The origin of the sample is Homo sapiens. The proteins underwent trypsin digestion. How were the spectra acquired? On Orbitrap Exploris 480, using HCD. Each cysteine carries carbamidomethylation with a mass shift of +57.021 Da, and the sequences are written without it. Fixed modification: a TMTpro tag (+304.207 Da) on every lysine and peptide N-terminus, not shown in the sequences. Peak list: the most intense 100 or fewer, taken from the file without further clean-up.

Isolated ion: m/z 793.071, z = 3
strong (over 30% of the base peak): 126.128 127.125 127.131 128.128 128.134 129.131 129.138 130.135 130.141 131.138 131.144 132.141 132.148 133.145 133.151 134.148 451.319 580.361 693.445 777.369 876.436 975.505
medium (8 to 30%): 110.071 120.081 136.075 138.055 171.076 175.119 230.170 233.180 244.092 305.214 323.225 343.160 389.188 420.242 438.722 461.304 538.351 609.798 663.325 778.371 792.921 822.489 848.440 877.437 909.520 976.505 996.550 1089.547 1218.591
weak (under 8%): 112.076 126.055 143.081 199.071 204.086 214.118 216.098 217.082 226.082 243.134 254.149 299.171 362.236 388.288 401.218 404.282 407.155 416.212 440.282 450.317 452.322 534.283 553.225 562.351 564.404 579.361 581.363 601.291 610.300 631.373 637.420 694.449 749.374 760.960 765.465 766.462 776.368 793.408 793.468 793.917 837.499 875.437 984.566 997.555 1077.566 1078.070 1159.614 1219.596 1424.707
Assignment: DNENVVNEYSSELEK
ID confidence: confident, 99%
Chemical formula: C89[13C]14H163N21[15N]4O38
Theoretical neutral mass: 2376.1942 Da
Intensity explained: 84%
Bonds covered: 14 of 14
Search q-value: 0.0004
Protein match: Fibrinogen beta chain (FGB, P02675)
Location: 164-178
Taxon: Homo sapiens
Observed mass: 2376.191 Da
Residues whose order the peaks leave open: none
Explained peaks:
reporter ion	126.128
reporter ion	127.125
reporter ion	127.131
reporter ion	128.128
reporter ion	128.134
reporter ion	129.131
reporter ion	129.138
reporter ion	130.135
reporter ion	130.141
reporter ion	131.138
reporter ion	131.144
reporter ion	132.141
reporter ion	132.148
reporter ion	133.145
reporter ion	133.151
reporter ion	134.148
imm. Y	136.075
int SE-H2O	199.071
int NV	214.118
int NE-CO	216.098
int SE	217.082
int NE-H2O	226.082
int EL	243.134
int NE	244.092
cleaved tag	305.214
int ENV	343.160
int NEY	407.155
b1	420.242
y1	451.319
y1 M+1	452.322
b2	534.283
y2-H2O	562.351
y2	580.361
y2 M+1	581.363
b3	663.325
y3	693.445
y3 M+1	694.449
a4	749.374
b4	777.369
b4 M+1	778.371
y4	822.489
a5	848.440
b5	876.436
b5 M+1	877.437
y5	909.520
b6	975.505
b6 M+1	976.505
y6	996.550
y6 M+1	997.555
b7	1089.547
y7	1159.614
b8	1218.591
b8 M+1	1219.596